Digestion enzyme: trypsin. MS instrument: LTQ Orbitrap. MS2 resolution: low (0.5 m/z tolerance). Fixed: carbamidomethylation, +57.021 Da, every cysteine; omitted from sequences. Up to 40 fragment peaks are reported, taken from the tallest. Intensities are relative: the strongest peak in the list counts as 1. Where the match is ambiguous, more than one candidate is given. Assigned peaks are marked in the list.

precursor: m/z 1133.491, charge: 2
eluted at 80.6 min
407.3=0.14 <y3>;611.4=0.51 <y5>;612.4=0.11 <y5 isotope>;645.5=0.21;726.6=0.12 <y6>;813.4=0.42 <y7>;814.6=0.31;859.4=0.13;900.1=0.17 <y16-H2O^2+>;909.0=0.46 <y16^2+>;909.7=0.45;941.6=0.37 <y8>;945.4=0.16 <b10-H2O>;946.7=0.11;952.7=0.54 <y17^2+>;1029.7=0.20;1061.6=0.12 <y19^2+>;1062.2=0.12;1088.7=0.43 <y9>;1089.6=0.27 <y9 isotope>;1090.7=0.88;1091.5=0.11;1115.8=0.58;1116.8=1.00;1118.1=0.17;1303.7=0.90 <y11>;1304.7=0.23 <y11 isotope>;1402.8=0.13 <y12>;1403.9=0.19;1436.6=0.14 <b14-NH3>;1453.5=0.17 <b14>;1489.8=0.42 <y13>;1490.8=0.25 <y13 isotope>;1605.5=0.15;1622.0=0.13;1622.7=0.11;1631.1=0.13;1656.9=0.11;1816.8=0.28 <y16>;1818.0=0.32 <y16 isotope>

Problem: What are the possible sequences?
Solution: GSAFSPDDSVSQFQSDGFMTR, almost certain, 99%